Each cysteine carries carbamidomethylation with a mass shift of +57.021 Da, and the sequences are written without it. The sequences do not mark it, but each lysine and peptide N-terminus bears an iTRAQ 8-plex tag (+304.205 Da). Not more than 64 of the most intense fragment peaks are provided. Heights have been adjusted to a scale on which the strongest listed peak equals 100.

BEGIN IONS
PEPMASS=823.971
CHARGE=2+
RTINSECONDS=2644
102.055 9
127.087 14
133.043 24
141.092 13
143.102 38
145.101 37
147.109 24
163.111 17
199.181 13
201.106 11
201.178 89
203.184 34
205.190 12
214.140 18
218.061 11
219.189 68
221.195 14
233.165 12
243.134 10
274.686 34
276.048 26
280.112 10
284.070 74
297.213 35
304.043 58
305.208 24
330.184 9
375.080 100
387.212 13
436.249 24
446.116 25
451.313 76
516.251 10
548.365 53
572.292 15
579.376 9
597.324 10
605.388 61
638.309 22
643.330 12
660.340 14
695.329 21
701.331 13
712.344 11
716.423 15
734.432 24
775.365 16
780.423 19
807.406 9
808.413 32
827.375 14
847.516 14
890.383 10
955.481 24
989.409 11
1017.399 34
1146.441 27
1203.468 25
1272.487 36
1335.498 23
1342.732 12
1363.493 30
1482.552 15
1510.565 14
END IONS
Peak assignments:
* 451.313 = y1
* 579.376 = y2
* 436.249 = b1
* 638.309 = b3
* 695.329 = b4
* 808.413 = b5
* 955.481 = b6
* 780.423 = a5
* 305.208 = tag ion
Interpretation: MSDGLFLQK
Confidence: 0.90
Modifications: only the fixed ones
Elemental formula: C60[13C]14H123N17[15N]2O20S
Calculated monoisotopic mass: 1645.9323 Da
Intensity explained: 15%
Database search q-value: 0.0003
From protein: Isocitrate dehydrogenase [NAD] subunit, mitochondrial (IDH3A, A0A8C2QX64)
Order not fixed by the main ion series: S2-D3

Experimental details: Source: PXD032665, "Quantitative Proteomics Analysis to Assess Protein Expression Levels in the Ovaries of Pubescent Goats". Taxon: Capra hircus. Sample details: strain: Anhui white goat; material: ovary; itraq mix: prepubertal and pubertal ovaries. Protease for the digest: trypsin. Note that the instrument was Q Exactive HF.